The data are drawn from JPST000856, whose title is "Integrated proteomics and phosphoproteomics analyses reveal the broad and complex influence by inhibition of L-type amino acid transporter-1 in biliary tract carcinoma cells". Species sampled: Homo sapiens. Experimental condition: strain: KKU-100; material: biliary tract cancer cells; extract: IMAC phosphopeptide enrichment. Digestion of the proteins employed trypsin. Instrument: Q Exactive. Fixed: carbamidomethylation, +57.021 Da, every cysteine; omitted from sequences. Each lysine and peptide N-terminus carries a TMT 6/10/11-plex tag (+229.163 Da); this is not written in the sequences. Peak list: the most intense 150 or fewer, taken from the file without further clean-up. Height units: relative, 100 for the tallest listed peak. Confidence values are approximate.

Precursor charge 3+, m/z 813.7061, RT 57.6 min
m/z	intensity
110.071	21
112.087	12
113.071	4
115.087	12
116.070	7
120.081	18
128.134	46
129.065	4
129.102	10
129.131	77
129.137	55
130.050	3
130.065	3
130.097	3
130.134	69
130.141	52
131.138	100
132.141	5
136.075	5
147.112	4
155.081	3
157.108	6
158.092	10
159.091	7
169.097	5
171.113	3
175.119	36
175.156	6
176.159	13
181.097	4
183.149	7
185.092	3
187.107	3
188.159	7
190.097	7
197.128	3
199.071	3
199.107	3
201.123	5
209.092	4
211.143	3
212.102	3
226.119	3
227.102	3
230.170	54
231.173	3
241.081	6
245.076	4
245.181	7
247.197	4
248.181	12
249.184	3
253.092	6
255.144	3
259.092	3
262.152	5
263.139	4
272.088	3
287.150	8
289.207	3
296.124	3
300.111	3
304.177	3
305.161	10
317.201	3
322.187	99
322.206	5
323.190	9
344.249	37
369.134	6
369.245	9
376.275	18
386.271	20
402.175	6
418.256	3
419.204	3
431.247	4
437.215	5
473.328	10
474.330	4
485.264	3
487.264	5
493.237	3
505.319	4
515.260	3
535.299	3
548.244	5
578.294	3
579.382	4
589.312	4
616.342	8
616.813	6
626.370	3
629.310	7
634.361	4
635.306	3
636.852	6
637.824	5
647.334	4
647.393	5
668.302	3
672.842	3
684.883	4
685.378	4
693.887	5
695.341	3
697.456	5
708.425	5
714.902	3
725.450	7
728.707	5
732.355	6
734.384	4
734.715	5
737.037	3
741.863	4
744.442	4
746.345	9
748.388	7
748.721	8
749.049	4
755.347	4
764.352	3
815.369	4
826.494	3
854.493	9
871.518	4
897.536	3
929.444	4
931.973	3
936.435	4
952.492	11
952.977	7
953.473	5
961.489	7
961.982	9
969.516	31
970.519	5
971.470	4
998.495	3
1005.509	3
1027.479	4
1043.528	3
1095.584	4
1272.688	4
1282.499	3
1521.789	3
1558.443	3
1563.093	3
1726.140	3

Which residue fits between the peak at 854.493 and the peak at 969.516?
The spacing comes out at 115.023. That corresponds to aspartate (D), residue mass 115.027.

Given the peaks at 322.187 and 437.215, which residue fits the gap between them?
The spacing of 115.028 matches aspartate (D), whose residue mass is 115.027.

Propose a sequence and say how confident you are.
{"RPLEEDFRRS(ph)PT(ph)EDFR": 0.99}

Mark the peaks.
131.138 [tag reporter], 322.187 [y2], 129.131 [tag reporter], 130.134 [tag reporter], 129.137 [tag reporter], 230.170 [intact tag], 130.141 [tag reporter], 128.134 [tag reporter], 175.119 [y1], 969.516 [b6], 386.271 [b1], 120.081 [imm. F], 112.087 [imm. R-NH3], 952.492 [b6-NH3], 305.161 [y2-NH3], 158.092 [y1-NH3], 854.493 [b5], 746.345 [y6-H3PO4], 323.190 [y2 13C], 725.450 [b4], 157.108 [y1-H2O], 636.852 [b8^2], 708.425 [b4-NH3], 970.519 [b6 13C], 437.215 [y3], 697.456 [a4], 132.141 [tag reporter 13C], 548.244 [y4-H2O], 579.382 [b3-NH3], 1272.688 [b8], 419.204 [y3-H2O], 304.177 [y2-H2O], 826.494 [a5], 231.173 [intact tag 13C], 485.264 [b6^2], 714.902 [b9^2]

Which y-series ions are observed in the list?
y1, y2 and y3.